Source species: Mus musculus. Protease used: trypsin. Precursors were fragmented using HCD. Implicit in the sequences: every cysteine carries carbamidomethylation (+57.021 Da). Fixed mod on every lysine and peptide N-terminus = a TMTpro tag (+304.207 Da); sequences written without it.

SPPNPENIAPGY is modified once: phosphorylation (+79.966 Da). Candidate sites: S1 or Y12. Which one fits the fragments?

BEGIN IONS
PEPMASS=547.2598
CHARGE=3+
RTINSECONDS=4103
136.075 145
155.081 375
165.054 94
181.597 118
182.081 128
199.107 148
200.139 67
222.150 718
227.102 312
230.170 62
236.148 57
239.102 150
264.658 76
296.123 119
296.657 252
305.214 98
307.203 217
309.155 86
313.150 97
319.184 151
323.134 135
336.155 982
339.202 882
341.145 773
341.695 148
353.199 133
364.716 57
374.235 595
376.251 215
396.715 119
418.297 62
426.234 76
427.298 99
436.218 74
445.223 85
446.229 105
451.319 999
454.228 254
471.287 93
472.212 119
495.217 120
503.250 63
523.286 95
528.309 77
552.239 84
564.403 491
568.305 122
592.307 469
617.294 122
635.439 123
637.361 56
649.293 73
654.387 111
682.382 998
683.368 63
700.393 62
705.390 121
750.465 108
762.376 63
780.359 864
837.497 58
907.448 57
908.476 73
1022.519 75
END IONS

Agreement with y2 at 239.102, y3 at 336.155 and b4 at 780.359 is found for S1 but not for Y12. S1 is the site: S(ph)PPNPENIAPGY.

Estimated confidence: 0.99
Explained peaks:
ion	m/z
Y immonium	136.075
y1	182.081
y2	239.102
whole tag	305.214
internal-PPN	309.155
internal-NPE-H2O	323.134
y3	336.155
internal-IAPG	339.202
internal-NPE	341.145
internal-PENI	454.228
b2-H3PO4	471.287
b1	472.212
internal-PNPEN	552.239
y6-NH3	617.294
internal-PPNPEN	649.293
b4-H3PO4	682.382
b4	780.359
b6-H3PO4	908.476
b7-H3PO4	1022.519